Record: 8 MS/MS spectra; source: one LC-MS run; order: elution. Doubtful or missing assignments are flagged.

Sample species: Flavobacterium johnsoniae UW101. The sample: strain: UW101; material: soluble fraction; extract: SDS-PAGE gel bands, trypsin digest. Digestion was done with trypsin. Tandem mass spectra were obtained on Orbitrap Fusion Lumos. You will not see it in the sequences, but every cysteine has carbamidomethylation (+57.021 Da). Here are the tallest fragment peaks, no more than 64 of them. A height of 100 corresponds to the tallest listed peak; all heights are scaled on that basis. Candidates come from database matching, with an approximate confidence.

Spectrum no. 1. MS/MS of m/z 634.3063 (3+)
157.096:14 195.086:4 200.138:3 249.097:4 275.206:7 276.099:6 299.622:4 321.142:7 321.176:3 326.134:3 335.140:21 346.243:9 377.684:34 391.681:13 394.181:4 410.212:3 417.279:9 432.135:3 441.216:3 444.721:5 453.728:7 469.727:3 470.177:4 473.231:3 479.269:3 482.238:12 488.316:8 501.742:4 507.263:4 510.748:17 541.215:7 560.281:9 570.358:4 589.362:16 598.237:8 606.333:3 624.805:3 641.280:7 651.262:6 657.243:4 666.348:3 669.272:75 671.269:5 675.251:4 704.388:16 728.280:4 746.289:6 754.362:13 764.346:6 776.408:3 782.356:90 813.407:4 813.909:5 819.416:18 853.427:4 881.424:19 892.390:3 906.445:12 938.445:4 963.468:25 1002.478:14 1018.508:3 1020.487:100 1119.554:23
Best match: [Carbamyl]-TMGHAGAIVGGSDDTAAAKK [0.90]
Modifications: carbamylation on the N-terminus; Chemical formula: C77H129N25O29S; Mass error: -7.3 ppm; Species: Flavobacterium johnsoniae
Peak assignments:
157.096 14 VG internal
195.086 4 GH internal
200.138 3 AK internal
249.097 4 unassigned
275.206 7 y2
276.099 6 b2
299.622 4 b6^2+
321.142 7 unassigned
321.176 3 unassigned
326.134 3 b7-18^2+
335.140 21 b7^2+
346.243 9 y3
377.684 34 unassigned
391.681 13 b8^2+
394.181 4 unassigned
410.212 3 y8^2+
417.279 9 y4
432.135 3 unassigned
441.216 3 b9^2+
444.721 5 y9-18^2+
453.728 7 y9^2+
469.727 3 b10^2+
470.177 4 b4
473.231 3 y10-18^2+
479.269 3 unassigned
482.238 12 y10^2+
488.316 8 y5
501.742 4 y11-18^2+
507.263 4 unassigned
510.748 17 y11^2+
541.215 7 b5
560.281 9 y12^2+
570.358 4 unassigned
589.362 16 y6
598.237 8 b6
606.333 3 unassigned
624.805 3 unassigned
641.280 7 a7
651.262 6 b7-18
657.243 4 unassigned
666.348 3 unassigned
669.272 75 b7
671.269 5 unassigned
675.251 4 unassigned
704.388 16 y7
728.280 4 unassigned
746.289 6 unassigned
754.362 13 a8
764.346 6 b8-18
776.408 3 unassigned
782.356 90 b8
813.407 4 y18^2+
813.909 5 y18^2+ iso1
819.416 18 y8
853.427 4 a9
881.424 19 b9
892.390 3 unassigned
906.445 12 y9
938.445 4 b10
963.468 25 y10
1002.478 14 y11-18
1018.508 3 unassigned
1020.487 100 y11
1119.554 23 y12

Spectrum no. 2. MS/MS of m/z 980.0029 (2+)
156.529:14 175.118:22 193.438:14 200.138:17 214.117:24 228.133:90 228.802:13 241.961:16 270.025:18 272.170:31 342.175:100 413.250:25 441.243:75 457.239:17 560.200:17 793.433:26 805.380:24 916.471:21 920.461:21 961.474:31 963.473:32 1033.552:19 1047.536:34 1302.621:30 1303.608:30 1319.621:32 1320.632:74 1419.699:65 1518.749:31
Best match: NLNVVVGSEH[Oxidation]THGAQKPR [0.65] / NLNVVVGSEHTH[Oxidation]GAQKPR [0.05]
Peak assignments, taking the likeliest candidate:
156.529 14 unassigned
175.118 22 y1
193.438 14 unassigned
200.138 17 a2
214.117 24 NV internal
228.133 90 b2
228.802 13 unassigned
241.961 16 unassigned
270.025 18 unassigned
272.170 31 y2
342.175 100 b3
413.250 25 a4
441.243 75 b4
457.239 17 unassigned
560.200 17 unassigned
793.433 26 y7
805.380 24 unassigned
916.471 21 unassigned
920.461 21 unassigned
961.474 31 unassigned
963.473 32 unassigned
1033.552 19 unassigned
1047.536 34 y9
1302.621 30 y12-18
1303.608 30 y12-17
1319.621 32 unassigned
1320.632 74 y12
1419.699 65 y13
1518.749 31 unassigned

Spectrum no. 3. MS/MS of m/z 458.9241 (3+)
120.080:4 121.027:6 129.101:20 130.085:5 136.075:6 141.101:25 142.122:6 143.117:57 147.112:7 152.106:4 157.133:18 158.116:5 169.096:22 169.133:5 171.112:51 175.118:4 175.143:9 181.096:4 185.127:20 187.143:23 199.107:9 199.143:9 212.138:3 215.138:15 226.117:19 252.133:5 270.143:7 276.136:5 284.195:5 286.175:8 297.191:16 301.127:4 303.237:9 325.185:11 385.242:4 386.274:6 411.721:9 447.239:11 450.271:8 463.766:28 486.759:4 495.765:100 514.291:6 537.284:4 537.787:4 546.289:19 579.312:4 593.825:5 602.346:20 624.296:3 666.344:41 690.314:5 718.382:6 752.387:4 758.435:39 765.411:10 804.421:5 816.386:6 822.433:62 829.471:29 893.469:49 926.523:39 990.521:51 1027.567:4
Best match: VALTPAGVSEM[Oxidation]K[Dimethyl]K [0.85] / VALTPAGVSEM[Oxidation]KK[Dimethyl] [0.05]
Modifications: oxidation on M11 and dimethylation on K12; Chemical formula: C60H107N15O19S; Mass error: -6.1 ppm; Species: Flavobacterium johnsoniae
Peak assignments, taking the likeliest candidate:
120.080 4 unassigned
121.027 6 unassigned
129.101 20 y1-18
130.085 5 y1-17
136.075 6 unassigned
141.101 25 PA-28 internal
142.122 6 unassigned
143.117 57 a2
147.112 7 y1
152.106 4 unassigned
157.133 18 AL-28 internal
158.116 5 unassigned
169.096 22 PA internal
169.133 5 unassigned
171.112 51 b2
175.118 4 unassigned
175.143 9 unassigned
181.096 4 TP-18 internal
185.127 20 AL internal
187.143 23 LT-28 internal
199.107 9 TP internal
199.143 9 unassigned
212.138 3 unassigned
215.138 15 LT internal
226.117 19 PAG internal
252.133 5 TPA-18 internal
270.143 7 TPA internal
276.136 5 unassigned
284.195 5 b3
286.175 8 ALT internal
297.191 16 unassigned
301.127 4 unassigned
303.237 9 y2
325.185 11 PAGV internal
385.242 4 b4
386.274 6 y3-64
411.721 9 y7^2+
447.239 11 y8^2+
450.271 8 y3
463.766 28 y9-64^2+
486.759 4 y9-18^2+
495.765 100 y9^2+
514.291 6 y10-64^2+
537.284 4 y10-18^2+
537.787 4 y10-18^2+ iso1
546.289 19 y10^2+
579.312 4 y4
593.825 5 y11-18^2+
602.346 20 y5-64
624.296 3 unassigned
666.344 41 y5
690.314 5 unassigned
718.382 6 unassigned
752.387 4 unassigned
758.435 39 y7-64
765.411 10 y6
804.421 5 y7-18
816.386 6 unassigned
822.433 62 y7
829.471 29 y8-64
893.469 49 y8
926.523 39 y9-64
990.521 51 y9
1027.567 4 y10-64

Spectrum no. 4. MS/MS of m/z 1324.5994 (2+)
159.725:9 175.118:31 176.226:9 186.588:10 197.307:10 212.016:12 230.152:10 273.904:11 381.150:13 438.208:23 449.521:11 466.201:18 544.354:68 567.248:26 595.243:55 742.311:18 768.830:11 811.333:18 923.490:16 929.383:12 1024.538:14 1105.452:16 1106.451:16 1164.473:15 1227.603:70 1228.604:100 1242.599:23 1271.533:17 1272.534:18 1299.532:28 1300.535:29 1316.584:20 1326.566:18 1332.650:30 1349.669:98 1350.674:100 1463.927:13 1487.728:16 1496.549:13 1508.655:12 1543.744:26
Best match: AE[Methyl]NHEFSFEGHPNNTTYDQLKR [0.35]
Peak assignments:
159.725 9 unassigned
175.118 31 y1
176.226 9 unassigned
186.588 10 unassigned
197.307 10 unassigned
212.016 12 unassigned
230.152 10 unassigned
273.904 11 unassigned
381.150 13 NHE internal
438.208 23 a4
449.521 11 unassigned
466.201 18 b4
544.354 68 y4
567.248 26 a5
595.243 55 b5
742.311 18 b6
768.830 11 unassigned
811.333 18 b7-18
923.490 16 y7
929.383 12 unassigned
1024.538 14 y8
1105.452 16 b9
1106.451 16 b9 iso1
1164.473 15 unassigned
1227.603 70 unassigned
1228.604 100 unassigned
1242.599 23 unassigned
1271.533 17 a11
1272.534 18 a11 iso1
1299.532 28 b11
1300.535 29 b11 iso1
1316.584 20 unassigned
1326.566 18 unassigned
1332.650 30 y11-17
1349.669 98 y11
1350.674 100 y11 iso1
1463.927 13 unassigned
1487.728 16 unassigned
1496.549 13 unassigned
1508.655 12 unassigned
1543.744 26 y13

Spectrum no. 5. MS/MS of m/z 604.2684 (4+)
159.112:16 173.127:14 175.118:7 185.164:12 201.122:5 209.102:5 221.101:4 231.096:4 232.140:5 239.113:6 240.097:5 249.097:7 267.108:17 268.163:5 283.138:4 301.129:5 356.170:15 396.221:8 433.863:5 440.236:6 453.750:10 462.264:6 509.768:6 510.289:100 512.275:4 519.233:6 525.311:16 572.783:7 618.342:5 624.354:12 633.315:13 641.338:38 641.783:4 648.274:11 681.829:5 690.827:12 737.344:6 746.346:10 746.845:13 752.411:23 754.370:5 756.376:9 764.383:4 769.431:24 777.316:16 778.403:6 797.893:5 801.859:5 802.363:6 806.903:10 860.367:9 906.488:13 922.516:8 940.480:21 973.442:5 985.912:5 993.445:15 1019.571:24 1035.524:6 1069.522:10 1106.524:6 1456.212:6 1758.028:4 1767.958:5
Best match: FAHYEEEQDTEEHKGFFSR[Dimethyl] [0.35] / FAHYEEEQDTEEHK[Dimethyl]GFFSR [0.10]
Peak assignments, taking the likeliest candidate:
159.112 16 unassigned
173.127 14 unassigned
175.118 7 unassigned
185.164 12 unassigned
201.122 5 unassigned
209.102 5 unassigned
221.101 4 unassigned
231.096 4 unassigned
232.140 5 unassigned
239.113 6 unassigned
240.097 5 unassigned
249.097 7 unassigned
267.108 17 unassigned
268.163 5 unassigned
283.138 4 unassigned
301.129 5 unassigned
356.170 15 b3
396.221 8 unassigned
433.863 5 unassigned
440.236 6 unassigned
453.750 10 y7^2+
462.264 6 unassigned
509.768 6 unassigned
510.289 100 unassigned
512.275 4 unassigned
519.233 6 b4
525.311 16 unassigned
572.783 7 unassigned
618.342 5 unassigned
624.354 12 unassigned
633.315 13 y10^2+
641.338 38 y5
641.783 4 unassigned
648.274 11 b5
681.829 5 y11-18^2+
690.827 12 y11^2+
737.344 6 unassigned
746.346 10 y12-17^2+
746.845 13 y12-17^2+ iso1
752.411 23 y6-17
754.370 5 unassigned
756.376 9 unassigned
764.383 4 unassigned
769.431 24 y6
777.316 16 b6
778.403 6 unassigned
797.893 5 unassigned
801.859 5 unassigned
802.363 6 unassigned
806.903 10 unassigned
860.367 9 unassigned
906.488 13 y7
922.516 8 unassigned
940.480 21 unassigned
973.442 5 unassigned
985.912 5 unassigned
993.445 15 unassigned
1019.571 24 unassigned
1035.524 6 y8
1069.522 10 unassigned
1106.524 6 unassigned
1456.212 6 unassigned
1758.028 4 unassigned
1767.958 5 unassigned

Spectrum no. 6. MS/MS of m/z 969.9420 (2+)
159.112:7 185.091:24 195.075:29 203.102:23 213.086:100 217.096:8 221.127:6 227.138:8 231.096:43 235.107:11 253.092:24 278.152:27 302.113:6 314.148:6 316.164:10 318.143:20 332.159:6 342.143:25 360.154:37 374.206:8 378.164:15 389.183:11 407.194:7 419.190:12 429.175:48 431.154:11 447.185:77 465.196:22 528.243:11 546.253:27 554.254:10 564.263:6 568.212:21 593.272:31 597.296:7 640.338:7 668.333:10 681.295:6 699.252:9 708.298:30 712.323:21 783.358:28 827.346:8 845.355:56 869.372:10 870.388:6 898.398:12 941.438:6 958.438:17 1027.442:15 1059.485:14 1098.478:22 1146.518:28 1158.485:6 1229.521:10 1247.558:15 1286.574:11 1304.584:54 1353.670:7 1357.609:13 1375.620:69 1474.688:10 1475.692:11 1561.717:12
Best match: [Acetyl]-STFSVAGTSTLHDWEMK [0.90]
Modifications: acetylation on the N-terminus; Chemical formula: C85H127N21O29S; Mass error: -6.9 ppm; Species: Flavobacterium johnsoniae
Peak assignments:
159.112 7 unassigned
185.091 24 unassigned
195.075 29 unassigned
203.102 23 a2
213.086 100 b2-18
217.096 8 FS-18 internal
221.127 6 unassigned
227.138 8 unassigned
231.096 43 b2
235.107 11 FS internal
253.092 24 HD internal
278.152 27 y2
302.113 6 DW internal
314.148 6 unassigned
316.164 10 unassigned
318.143 20 unassigned
332.159 6 unassigned
342.143 25 unassigned
360.154 37 b3-18
374.206 8 unassigned
378.164 15 b3
389.183 11 y3-18
407.194 7 y3
419.190 12 unassigned
429.175 48 unassigned
431.154 11 DWE internal
447.185 77 b4-18
465.196 22 b4
528.243 11 unassigned
546.253 27 b5-18
554.254 10 unassigned
564.263 6 b5
568.212 21 HDWE internal
593.272 31 y4
597.296 7 unassigned
640.338 7 unassigned
668.333 10 unassigned
681.295 6 unassigned
699.252 9 unassigned
708.298 30 y5
712.323 21 unassigned
783.358 28 unassigned
827.346 8 y6-18
845.355 56 y6
869.372 10 unassigned
870.388 6 unassigned
898.398 12 unassigned
941.438 6 unassigned
958.438 17 y7
1027.442 15 unassigned
1059.485 14 y8
1098.478 22 unassigned
1146.518 28 y9
1158.485 6 unassigned
1229.521 10 unassigned
1247.558 15 y10
1286.574 11 y11-18
1304.584 54 y11
1353.670 7 unassigned
1357.609 13 y12-18
1375.620 69 y12
1474.688 10 y13
1475.692 11 y13 iso1
1561.717 12 y14

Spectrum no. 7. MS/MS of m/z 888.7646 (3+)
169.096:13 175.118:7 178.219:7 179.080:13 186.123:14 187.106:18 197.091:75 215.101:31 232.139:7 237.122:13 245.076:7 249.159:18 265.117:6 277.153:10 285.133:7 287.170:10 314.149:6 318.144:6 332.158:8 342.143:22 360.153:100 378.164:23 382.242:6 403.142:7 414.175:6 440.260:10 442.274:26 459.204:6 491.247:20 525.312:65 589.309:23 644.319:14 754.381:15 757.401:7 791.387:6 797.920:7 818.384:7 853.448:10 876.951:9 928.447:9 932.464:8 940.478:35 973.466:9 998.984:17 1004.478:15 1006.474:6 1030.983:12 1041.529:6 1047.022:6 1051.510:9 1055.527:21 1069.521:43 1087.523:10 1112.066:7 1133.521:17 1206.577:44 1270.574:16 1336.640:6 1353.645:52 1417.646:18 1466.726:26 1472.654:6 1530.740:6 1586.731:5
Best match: [Acetyl]-ATYLIDETGKIFHESVNDM[Oxidation]PLGR [0.90]
Modifications: acetylation on the N-terminus and oxidation on M19; Chemical formula: C117H182N30O39S; Mass error: -6.8 ppm; Species: Flavobacterium johnsoniae
Peak assignments:
169.096 13 unassigned
175.118 7 y1
178.219 7 unassigned
179.080 13 unassigned
186.123 14 GK internal
187.106 18 a2
197.091 75 b2-18
215.101 31 b2
232.139 7 y2
237.122 13 TY-28 internal
245.076 7 DE internal
249.159 18 YL-28 internal
265.117 6 TY internal
277.153 10 YL internal
285.133 7 FH internal
287.170 10 TGK internal
314.149 6 unassigned
318.144 6 unassigned
332.158 8 unassigned
342.143 22 unassigned
360.153 100 b3-18
378.164 23 b3
382.242 6 unassigned
403.142 7 DETG internal
414.175 6 FHE internal
440.260 10 unassigned
442.274 26 y4
459.204 6 IDET internal
491.247 20 b4
525.312 65 y5-64
589.309 23 y5
644.319 14 unassigned
754.381 15 y7-64
757.401 7 unassigned
791.387 6 unassigned
797.920 7 unassigned
818.384 7 y7
853.448 10 y8-64
876.951 9 unassigned
928.447 9 unassigned
932.464 8 unassigned
940.478 35 y9-64
973.466 9 y17^2+
998.984 17 y18-64^2+
1004.478 15 y9
1006.474 6 b9
1030.983 12 y18^2+
1041.529 6 unassigned
1047.022 6 unassigned
1051.510 9 unassigned
1055.527 21 y19-64^2+
1069.521 43 y10-64
1087.523 10 y19^2+
1112.066 7 unassigned
1133.521 17 y10
1206.577 44 y11-64
1270.574 16 y11
1336.640 6 unassigned
1353.645 52 y12-64
1417.646 18 y12
1466.726 26 y13-64
1472.654 6 unassigned
1530.740 6 y13
1586.731 5 unassigned

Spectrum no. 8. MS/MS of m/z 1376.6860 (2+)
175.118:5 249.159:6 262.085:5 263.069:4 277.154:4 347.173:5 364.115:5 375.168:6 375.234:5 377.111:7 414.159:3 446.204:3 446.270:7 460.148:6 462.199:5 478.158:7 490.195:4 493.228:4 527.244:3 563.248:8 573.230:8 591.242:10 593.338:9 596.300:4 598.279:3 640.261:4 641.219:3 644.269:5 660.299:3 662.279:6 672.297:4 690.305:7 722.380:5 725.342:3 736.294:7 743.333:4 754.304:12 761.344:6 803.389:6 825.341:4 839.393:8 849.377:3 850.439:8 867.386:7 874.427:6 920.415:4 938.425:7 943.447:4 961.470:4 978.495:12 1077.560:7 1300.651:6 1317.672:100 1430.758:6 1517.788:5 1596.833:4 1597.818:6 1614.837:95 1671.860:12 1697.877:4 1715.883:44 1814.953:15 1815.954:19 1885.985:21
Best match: YITDM[Oxidation]GGIAVTPSIPE[Methyl]VQQEFASLR [0.90]
Modifications: oxidation on M5 and methylation on E16; Chemical formula: C122H194N30O40S; Mass error: -7.8 ppm; Species: Flavobacterium johnsoniae
Peak assignments:
175.118 5 y1
249.159 6 a2
262.085 5 M[Oxidation]GG internal
263.069 4 DM[Oxidation] internal
277.154 4 b2
347.173 5 unassigned
364.115 5 TDM[Oxidation] internal
375.168 6 M[Oxidation]GGI internal
375.234 5 y3
377.111 7 DM[Oxidation]GG internal
414.159 3 unassigned
446.204 3 unassigned
446.270 7 y4
460.148 6 unassigned
462.199 5 unassigned
478.158 7 unassigned
490.195 4 unassigned
493.228 4 b4
527.244 3 unassigned
563.248 8 unassigned
573.230 8 unassigned
591.242 10 unassigned
593.338 9 y5
596.300 4 PE[Methyl]VQQ internal
598.279 3 unassigned
640.261 4 b5
641.219 3 unassigned
644.269 5 unassigned
660.299 3 unassigned
662.279 6 unassigned
672.297 4 unassigned
690.305 7 b7-64
722.380 5 y6
725.342 3 PE[Methyl]VQQE internal
736.294 7 b7-18
743.333 4 unassigned
754.304 12 b7
761.344 6 unassigned
803.389 6 b8-64
825.341 4 unassigned
839.393 8 a8
849.377 3 b8-18
850.439 8 y7
867.386 7 b8
874.427 6 b9-64
920.415 4 b9-18
938.425 7 b9
943.447 4 unassigned
961.470 4 y8-17
978.495 12 y8
1077.560 7 y9
1300.651 6 y11-17
1317.672 100 y11
1430.758 6 y12
1517.788 5 y13
1596.833 4 y14-18
1597.818 6 y14-17
1614.837 95 y14
1671.860 12 unassigned
1697.877 4 y15-18
1715.883 44 y15
1814.953 15 y16
1815.954 19 y16 iso1
1885.985 21 y17